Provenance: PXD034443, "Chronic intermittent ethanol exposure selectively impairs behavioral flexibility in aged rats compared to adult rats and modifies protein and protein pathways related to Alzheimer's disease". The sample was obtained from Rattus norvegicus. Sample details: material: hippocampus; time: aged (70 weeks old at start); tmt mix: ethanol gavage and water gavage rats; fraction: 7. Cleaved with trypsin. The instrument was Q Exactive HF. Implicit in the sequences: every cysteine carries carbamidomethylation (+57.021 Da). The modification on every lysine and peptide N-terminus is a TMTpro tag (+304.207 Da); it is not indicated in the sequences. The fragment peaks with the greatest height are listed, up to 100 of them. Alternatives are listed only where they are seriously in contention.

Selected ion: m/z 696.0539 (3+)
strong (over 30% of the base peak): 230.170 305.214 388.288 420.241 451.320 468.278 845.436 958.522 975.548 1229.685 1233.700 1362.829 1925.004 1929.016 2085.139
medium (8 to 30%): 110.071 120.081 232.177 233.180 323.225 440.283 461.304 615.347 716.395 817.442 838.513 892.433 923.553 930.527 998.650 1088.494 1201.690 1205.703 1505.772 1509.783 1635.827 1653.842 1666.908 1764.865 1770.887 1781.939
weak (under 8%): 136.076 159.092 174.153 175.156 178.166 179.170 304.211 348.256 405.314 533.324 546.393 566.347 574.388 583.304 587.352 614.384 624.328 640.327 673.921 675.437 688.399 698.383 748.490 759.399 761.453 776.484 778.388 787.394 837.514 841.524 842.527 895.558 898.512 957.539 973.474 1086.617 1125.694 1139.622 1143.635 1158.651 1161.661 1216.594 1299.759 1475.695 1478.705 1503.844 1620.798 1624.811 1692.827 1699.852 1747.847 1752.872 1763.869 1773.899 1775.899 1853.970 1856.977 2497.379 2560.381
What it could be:
1. N(deam)YGFWDKDK: 90%
Elemental formula: C79[13C]21H147N15[15N]6O26
Calculated monoisotopic mass: 2085.1353 Da
Cleavages seen: 8 of 8
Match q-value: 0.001
Protein match: Hyaluronan and proteoglycan link protein 1 (Hapln1, P03994)
Protein positions: 237-245
Residues whose order the peaks leave open: none
Identified fragments:
m/z 451.320: y1
m/z 566.347: y2
m/z 998.650: y3
m/z 1299.759: y5
m/z 1503.844: y7
m/z 1666.908: y8
m/z 420.241: b1
m/z 583.304: b2
m/z 640.327: b3
m/z 787.394: b4
m/z 973.474: b5
m/z 1088.494: b6
m/z 1635.827: b8
m/z 759.399: a4
m/z 120.081: imm. F
m/z 136.076: imm. Y
m/z 159.092: imm. W
m/z 305.214: whole tag